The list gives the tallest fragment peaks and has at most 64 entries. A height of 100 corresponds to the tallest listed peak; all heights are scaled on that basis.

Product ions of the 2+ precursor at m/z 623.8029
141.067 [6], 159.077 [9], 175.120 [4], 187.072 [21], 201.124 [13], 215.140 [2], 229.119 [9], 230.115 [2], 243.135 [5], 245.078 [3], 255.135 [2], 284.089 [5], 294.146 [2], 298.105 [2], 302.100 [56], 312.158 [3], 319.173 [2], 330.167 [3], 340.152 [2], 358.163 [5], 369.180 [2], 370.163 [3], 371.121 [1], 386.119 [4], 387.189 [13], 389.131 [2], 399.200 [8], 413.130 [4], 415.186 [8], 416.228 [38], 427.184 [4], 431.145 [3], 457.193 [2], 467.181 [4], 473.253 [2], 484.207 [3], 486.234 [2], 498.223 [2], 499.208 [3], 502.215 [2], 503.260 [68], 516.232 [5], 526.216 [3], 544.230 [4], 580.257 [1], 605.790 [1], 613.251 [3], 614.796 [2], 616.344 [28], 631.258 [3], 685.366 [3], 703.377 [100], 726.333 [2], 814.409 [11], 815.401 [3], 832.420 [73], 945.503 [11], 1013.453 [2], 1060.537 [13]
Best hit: GEDLQ(+0.98)SISPGSR
P(correct): 99%
Precursor mass error: +6.0 ppm
Bond coverage: 9 of 11
Neutral mass: 1245.591 Da
Order not shown by the fragments: G1-E2, G10-S11
Matched peaks: 175.120: y1; 319.173: y3; 416.228: y4; 503.260: y5; 616.344: y6; 703.377: y7; 832.420: y8; 945.503: y9; 473.253: y9 2+; 1060.537: y10; 187.072: b2; 302.100: b3; 415.186: b4; 544.230: b5; 631.258: b6; 399.200: y4-NH3; 486.234: y5-NH3; 685.366: y7-H2O; 814.409: y8-H2O; 815.401: y8-NH3; 284.089: b3-H2O; 526.216: b5-H2O; 613.251: b6-H2O; 726.333: b7-H2O; 159.077: a2; 387.189: a4; 516.232: a5; 614.796: p-H2O 2+; 201.124: SI internal; 215.140: LQ(+0.98)-CO internal; 229.119: DL internal; 243.135: LQ(+0.98) internal; 245.078: ED internal; 312.158: LQ(+0.98)S-H2O internal; 330.167: LQ(+0.98)S internal; 340.152: EDL-H2O internal; 358.163: EDL internal

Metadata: Species of origin: Homo sapiens. The proteins underwent trypsin digestion. Fragmentation type: HCD.